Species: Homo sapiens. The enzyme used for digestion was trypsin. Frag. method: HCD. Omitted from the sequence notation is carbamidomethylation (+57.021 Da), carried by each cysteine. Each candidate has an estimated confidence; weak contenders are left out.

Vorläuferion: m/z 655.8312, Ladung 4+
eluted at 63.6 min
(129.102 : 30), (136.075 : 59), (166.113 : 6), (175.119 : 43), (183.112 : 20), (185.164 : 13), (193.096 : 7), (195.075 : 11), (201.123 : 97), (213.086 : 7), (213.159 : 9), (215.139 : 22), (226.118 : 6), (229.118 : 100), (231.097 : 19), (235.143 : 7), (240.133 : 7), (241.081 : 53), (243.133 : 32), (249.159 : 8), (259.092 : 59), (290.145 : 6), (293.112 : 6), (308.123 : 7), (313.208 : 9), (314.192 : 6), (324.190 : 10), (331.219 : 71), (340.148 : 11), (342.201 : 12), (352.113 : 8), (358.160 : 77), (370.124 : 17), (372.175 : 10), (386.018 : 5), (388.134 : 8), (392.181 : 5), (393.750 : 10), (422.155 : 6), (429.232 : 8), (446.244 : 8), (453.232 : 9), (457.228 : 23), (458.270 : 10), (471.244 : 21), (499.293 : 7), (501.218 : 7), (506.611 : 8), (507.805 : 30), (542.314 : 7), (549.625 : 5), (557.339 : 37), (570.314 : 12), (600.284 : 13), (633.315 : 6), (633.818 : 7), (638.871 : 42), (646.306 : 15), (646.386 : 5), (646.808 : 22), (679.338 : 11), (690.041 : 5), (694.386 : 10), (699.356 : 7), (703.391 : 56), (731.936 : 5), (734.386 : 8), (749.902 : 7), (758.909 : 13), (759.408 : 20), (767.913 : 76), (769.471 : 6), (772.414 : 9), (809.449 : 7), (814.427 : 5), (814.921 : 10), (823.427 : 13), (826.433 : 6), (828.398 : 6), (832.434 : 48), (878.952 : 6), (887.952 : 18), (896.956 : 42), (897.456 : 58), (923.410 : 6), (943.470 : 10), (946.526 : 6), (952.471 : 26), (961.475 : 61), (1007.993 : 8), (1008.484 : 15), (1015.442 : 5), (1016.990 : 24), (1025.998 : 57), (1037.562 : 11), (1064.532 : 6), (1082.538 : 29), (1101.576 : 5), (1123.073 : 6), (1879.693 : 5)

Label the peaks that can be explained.
136.075: Imm-Y, 166.113: y2^2+, 175.119: y1, 185.164: internal-VL-CO, 201.123: a2, 213.159: internal-VL, 215.139: internal-LE-CO, 229.118: b2, 231.097: internal-EE-CO, 241.081: internal-EE-H2O, 243.133: internal-LE, 259.092: internal-EE, 293.112: internal-EY, 313.208: y2-H2O, 314.192: y2-NH3, 324.190: internal-EVL-H2O, 331.219: y2, 340.148: b3-H2O, 342.201: internal-EVL, 358.160: b3, 370.124: internal-EEE-H2O, 372.175: internal-LEE, 388.134: internal-EEE, 392.181: internal-EYV, 393.750: y6^2+, 422.155: internal-EEY, 429.232: a4, 446.244: y3, 457.228: b4, 458.270: y7^2+, 471.244: internal-EEVL, 499.293: y8-NH3^2+, 501.218: internal-LEEE, 507.805: y8^2+, 542.314: a5, 557.339: y9^2+, 570.314: b5, 638.871: y10^2+, 694.386: y11-H2O^2+, 699.356: b6, 703.391: y11^2+, 758.909: y12-H2O^2+, 759.408: y12-H2O^2+ M+1, 767.913: y12^2+, 769.471: y6-NH3, 823.427: y13-H2O^2+, 828.398: b7, 832.434: y13^2+, 887.952: y14-H2O^2+, 896.956: y14^2+, 897.456: y14^2+ M+1, 952.471: y15-H2O^2+, 961.475: y15^2+, 1016.990: y16-H2O^2+, 1025.998: y16^2+, 1082.538: y17^2+, 1123.073: y18-H2O^2+

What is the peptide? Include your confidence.
VEEVLEEEEEEYVVEKVLDRR (confident, 99%)